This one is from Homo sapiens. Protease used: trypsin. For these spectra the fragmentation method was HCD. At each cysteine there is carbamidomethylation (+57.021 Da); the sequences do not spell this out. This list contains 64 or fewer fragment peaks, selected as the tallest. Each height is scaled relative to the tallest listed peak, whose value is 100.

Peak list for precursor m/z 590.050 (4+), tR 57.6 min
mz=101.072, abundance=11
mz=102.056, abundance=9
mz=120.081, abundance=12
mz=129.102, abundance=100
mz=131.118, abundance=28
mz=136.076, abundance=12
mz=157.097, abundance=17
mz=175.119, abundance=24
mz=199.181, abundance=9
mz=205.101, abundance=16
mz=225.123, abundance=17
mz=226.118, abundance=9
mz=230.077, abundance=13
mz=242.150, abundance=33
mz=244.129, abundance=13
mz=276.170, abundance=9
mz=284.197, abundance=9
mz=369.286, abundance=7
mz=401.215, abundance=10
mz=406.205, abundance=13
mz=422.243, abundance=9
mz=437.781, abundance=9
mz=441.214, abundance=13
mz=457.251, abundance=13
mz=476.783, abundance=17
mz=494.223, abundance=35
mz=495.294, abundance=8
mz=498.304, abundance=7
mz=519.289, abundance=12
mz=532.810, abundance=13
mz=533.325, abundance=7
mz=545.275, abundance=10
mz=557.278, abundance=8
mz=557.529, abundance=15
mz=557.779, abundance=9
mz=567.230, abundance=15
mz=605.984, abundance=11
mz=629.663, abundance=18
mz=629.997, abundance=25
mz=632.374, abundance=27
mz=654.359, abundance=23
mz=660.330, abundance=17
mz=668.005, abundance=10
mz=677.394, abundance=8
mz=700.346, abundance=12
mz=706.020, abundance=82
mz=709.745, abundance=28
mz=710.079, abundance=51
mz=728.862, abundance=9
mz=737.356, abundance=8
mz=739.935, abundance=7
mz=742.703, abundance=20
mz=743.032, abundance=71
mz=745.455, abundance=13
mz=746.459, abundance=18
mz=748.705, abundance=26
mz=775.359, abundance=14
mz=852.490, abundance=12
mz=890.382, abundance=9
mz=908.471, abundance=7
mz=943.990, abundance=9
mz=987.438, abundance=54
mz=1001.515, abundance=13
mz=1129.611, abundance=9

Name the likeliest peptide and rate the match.
IQNDAGVRIQFKPDDGTTPER
How sure: confident
Alternatives: none found

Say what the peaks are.
imm. Q 101.072
imm. E 102.056
imm. F 120.081
y1+ 175.119
b2-NH3+ 225.123
b2+ 242.150
y3+ 401.215
y9++ 494.223
y16+++ 605.984
y17+++ 629.663
y17+++ isotope 629.997
y6+ 660.330
y18+++ 668.005
y19+++ 706.020
y20+++ 748.705
y7+ 775.359
y8+ 890.382
y16++ 908.471
y17++ 943.990
y9+ 987.438
Likely co-fragmented peptide: GMDKILLSSGR, 2+, precursor 588.82. Ions: y4+ 406.205, y5+ 519.289, b5+ 545.275, y6+ 632.374, y7+ 745.455